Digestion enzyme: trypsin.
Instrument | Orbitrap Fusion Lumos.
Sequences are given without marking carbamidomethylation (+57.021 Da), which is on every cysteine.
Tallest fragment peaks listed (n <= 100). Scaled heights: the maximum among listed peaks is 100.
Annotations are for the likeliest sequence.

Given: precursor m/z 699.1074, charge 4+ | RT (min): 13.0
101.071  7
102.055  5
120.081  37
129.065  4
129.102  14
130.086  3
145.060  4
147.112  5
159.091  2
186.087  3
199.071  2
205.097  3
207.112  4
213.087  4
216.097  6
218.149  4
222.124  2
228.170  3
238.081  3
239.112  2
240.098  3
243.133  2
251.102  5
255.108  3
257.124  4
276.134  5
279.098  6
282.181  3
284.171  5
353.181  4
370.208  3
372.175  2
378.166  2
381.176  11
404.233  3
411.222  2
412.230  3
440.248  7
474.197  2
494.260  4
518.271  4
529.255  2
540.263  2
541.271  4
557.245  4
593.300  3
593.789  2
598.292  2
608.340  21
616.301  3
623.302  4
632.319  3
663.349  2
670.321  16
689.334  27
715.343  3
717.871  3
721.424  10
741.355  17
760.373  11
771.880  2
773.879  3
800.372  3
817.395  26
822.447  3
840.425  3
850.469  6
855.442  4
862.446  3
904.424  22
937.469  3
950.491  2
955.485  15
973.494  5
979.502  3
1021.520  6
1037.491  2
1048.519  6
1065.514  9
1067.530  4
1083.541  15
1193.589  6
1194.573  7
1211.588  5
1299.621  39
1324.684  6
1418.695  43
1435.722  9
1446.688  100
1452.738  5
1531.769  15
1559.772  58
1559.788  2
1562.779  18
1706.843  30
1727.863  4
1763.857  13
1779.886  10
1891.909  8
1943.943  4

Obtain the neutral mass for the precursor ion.
The value is 2792.400 Da, the product of (m/z − 1.00728) and 4.

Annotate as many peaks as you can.
  147.112 y1
  284.171 y2
  412.230 y3
  541.271 y4
  670.321 y5
  741.355 y6
  955.485 y8
  1083.541 y9
  1211.588 y10
  1324.684 y11
  1452.738 y12
  1727.863 y14
  1943.943 y16
  228.170 b2
  440.248 b4
  608.340 b6
  721.424 b7
  850.469 b8
  979.502 b9
  129.102 y1-H2O
  130.086 y1-NH3
  937.469 y8-H2O
  1193.589 y10-H2O
  1194.573 y10-NH3
  1435.722 y12-NH3
  717.871 y12-H2O 2+
  1562.779 y13-H2O
  855.442 y14-H2O 2+
  1048.519 b10-H2O
  282.181 internal-PAL
  370.208 internal-QQL
  372.175 internal-LEE
  381.176 internal-PDPA
  411.222 internal-PALE
  494.260 internal-PDPAL
  540.263 internal-PALEE
  623.302 internal-PDPALE
  101.071 Q immonium
  102.055 E immonium
  120.081 F immonium

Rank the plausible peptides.
1. KVPDPALEESFQQLQQTLAEEQHK	very high

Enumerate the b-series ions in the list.
b2, b4, b6, b7, b8 and b9.

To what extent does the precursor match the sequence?
Expected m/z 699.1068; deviation +0.9 ppm.

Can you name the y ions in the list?
y1, y2, y3, y4, y5, y6, y8, y9, y10, y11, y12, y14 and y16.

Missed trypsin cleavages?
No cut occurred after K1, so the count is 1.